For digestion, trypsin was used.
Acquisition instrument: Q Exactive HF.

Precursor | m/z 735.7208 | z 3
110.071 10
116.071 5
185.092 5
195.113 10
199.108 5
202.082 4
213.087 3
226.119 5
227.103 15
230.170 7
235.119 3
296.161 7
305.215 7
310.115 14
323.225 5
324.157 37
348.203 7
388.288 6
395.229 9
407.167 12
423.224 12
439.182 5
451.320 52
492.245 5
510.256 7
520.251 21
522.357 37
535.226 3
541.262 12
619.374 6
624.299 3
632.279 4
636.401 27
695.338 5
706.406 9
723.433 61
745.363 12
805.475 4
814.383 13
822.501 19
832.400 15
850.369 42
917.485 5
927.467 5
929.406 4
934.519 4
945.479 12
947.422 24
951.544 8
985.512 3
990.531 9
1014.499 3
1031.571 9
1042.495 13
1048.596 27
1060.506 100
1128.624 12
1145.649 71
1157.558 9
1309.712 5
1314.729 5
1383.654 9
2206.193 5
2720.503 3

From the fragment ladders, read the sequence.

In neutral form, the 3+ precursor at m/z 735.7208 has a mass of 2204.141 Da.

In the y series, reading runs from the C-terminus and begins at water plus a proton (19.018):
y1 451.320: +432.302 = K(+304.21)
y2 522.357: +71.037 = A
y3 636.401: +114.044 = N
y4 723.433: +87.032 = S
y5 822.501: +99.068 = V
y6 951.544: +129.043 = E
y7 1048.596: +97.052 = P
y8 1145.649: +97.053 = P
MH+ exceeds the last y ion by 1059.50, corresponding to a gap of unknown composition

Reading from the N-terminal end, the b series starts at a proton (1.007):
b 348.203: +347.196 = a gap of unknown composition
b 520.251: +172.048 = a gap that may be D + G (this step gives no order)
b 745.363: +225.112 = a gap that may be P + Q (this step gives no order)
b 832.400: +87.037 = S
b 945.479: +113.079 = L/I
b 1060.506: +115.027 = D
b 1157.558: +97.052 = P
b 1383.654: +226.096 = a gap that may be E + P (this step gives no order)

These steps get as far as <gap 347.196><gap 172.048><gap 225.112>SLDPPEVSNAK[TMTpro], leaving the gaps open. Any L could be I.

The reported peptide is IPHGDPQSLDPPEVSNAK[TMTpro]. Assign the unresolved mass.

347.196 = IPH (calculated 347.196)
172.048 = GD (calculated 172.048)
225.112 = PQ (calculated 225.111)
Whole peptide: calculated 2204.140 Da, measured 2204.141.

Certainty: very high
What each peak is:
b10+: 1060.506
y8+: 1145.649
y4+: 723.433
y1+: 451.320
y2+: 522.357
internal-PPE: 324.157
y3+: 636.401
y7+: 1048.596
b5+: 520.251
y5+: 822.501
internal-PE: 227.103
b8+: 832.400
internal-HGD: 310.115
b10-H2O+: 1042.495
b8-H2O+: 814.383
internal-LDPP: 423.224
internal-PQSLD: 541.262
internal-PHGD: 407.167
y8-NH3+: 1128.624
b9+: 945.479
b7+: 745.363
immonium H: 110.071
internal-PP: 195.113
y4-NH3+: 706.406
b13+: 1383.654
b11+: 1157.558
y7-NH3+: 1031.571
y6+: 951.544
b3+: 348.203
intact tag: 305.215
internal-PPEVS: 510.256
y3-NH3+: 619.374
b9-H2O+: 927.467
internal-PQ: 226.119
a9+: 917.485
internal-DPPE: 439.182
internal-PE-CO: 199.108
internal-DP-CO: 185.092
internal-SN: 202.082
y6-NH3+: 934.519
y5-NH3+: 805.475
internal-PHGDPQ: 632.279
internal-PPEVSN: 624.299
internal-PH: 235.119
internal-DP: 213.087